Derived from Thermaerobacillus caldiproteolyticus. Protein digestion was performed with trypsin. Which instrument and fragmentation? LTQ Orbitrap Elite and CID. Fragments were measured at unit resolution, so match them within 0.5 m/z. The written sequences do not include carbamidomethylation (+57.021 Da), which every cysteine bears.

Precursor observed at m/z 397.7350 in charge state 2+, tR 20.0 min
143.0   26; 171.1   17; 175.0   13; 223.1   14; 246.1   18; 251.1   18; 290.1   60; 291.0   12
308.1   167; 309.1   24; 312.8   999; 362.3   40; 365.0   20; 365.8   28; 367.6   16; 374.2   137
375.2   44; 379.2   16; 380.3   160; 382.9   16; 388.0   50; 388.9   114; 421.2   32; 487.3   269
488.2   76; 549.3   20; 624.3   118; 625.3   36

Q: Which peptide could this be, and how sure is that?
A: AVHIQAR
Confidence: 99%

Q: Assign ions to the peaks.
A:
| m/z | ion |
|---|---|
| 143.0 | a2 |
| 246.1 | y2 |
| 290.1 | b3-H2O |
| 308.1 | b3 |
| 312.8 | y5 2+ |
| 362.3 | y6 2+ |
| 374.2 | y3 |
| 375.2 | y3 13C |
| 388.9 | prec-H2O 2+ |
| 421.2 | b4 |
| 487.3 | y4 |
| 488.2 | y4 13C |
| 549.3 | b5 |
| 624.3 | y5 |
| 625.3 | y5 13C |

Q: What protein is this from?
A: FMN dependent NADH:quinone oxidoreductase (azoR, A0A7V9Z772), residues 141 to 147.